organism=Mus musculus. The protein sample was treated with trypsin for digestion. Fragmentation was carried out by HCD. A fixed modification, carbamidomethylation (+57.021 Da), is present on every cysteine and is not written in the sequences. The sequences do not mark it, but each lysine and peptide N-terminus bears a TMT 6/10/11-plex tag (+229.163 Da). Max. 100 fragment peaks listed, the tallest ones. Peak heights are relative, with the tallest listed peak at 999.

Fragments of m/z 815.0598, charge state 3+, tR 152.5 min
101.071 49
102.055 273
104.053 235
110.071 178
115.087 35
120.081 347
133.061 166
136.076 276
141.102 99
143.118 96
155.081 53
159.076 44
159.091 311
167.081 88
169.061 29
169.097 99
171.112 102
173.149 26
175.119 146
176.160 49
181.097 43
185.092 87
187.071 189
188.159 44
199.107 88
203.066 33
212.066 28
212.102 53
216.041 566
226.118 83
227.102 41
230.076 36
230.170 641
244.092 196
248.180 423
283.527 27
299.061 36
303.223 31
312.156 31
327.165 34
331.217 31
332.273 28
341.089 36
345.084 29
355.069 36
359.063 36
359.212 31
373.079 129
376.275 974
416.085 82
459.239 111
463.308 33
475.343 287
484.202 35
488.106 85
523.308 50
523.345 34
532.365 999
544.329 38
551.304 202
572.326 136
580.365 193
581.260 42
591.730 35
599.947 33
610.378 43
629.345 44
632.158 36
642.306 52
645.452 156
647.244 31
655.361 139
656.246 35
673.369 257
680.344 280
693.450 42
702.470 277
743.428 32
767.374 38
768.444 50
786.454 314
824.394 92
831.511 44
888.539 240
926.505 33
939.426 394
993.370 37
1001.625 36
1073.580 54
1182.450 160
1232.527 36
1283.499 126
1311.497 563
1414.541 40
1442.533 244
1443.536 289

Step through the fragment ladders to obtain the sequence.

The neutral mass calculated from the precursor m/z 815.0598 and charge 3+ is 2442.158 Da.

Stepping through the y ions from the C-terminus, beginning from water plus a proton (19.018):
y1 376.275: +357.257 = K(+229.16)
y2 475.343: +99.068 = V
y3 532.365: +57.022 = G
y4 645.452: +113.087 = L/I
y5 702.470: +57.018 = G
y6 831.511: +129.041 = E
y7 888.539: +57.028 = G
y8 1001.625: +113.086 = L/I
Remaining mass between the last y ion and MH+: 1441.54 = an unresolved gap

b ladder as read from the N-terminus, with a proton (1.007) as the base:
b1 331.217: +330.210 = T with the terminal +229.16
b3 551.304: +220.087 = a gap that may be G + Y (this step gives no order)
b4 680.344: +129.040 = E
b5 767.374: +87.030 = S
b6 824.394: +57.020 = G
b7 939.426: +115.032 = D
b8 1182.450: +243.024 = Y(+79.97)
b9 1311.497: +129.047 = E
b10 1442.533: +131.036 = M

That gives T<gap 220.087>ESGDY[Phospho]EMLGEGLGVK; these steps do not settle the rest. L stands for leucine or isoleucine, which have the same mass.

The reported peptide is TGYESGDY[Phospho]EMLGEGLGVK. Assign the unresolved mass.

GY weighs 220.085, for the gap of 220.087.
The whole peptide comes to 2442.143 Da, against 2442.158 measured.

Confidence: high, 99%
Assignments: 102.06 immonium E, 104.05 immonium M, 136.08 immonium Y, 143.12 int LG-CO, 159.08 int GE-CO, 169.06 int GE-H2O, 171.11 int LG, 187.07 int GE, 216.04 immonium Y(ph), 230.17 tag ion, 244.09 int GEG, 303.22 a(1), 331.22 b(1), 345.08 int Y[Phospho]E-CO, 355.07 int Y[Phospho]E-H2O, 359.06 int DY[Phospho], 373.08 int Y[Phospho]E, 376.28 y(1), 416.09 int GDY[Phospho], 475.34 y(2), 488.11 int DY[Phospho]E, 523.31 a(3), 532.37 y(3), 551.30 b(3), 645.45 y(4), 680.34 b(4), 702.47 y(5), 767.37 b(5), 824.39 b(6), 831.51 y(6), 888.54 y(7), 939.43 b(7), 1001.63 y(8), 1182.45 b(8), 1283.50 a(9), 1311.50 b(9), 1414.54 a(10), 1442.53 b(10), 1443.54 b(10) iso1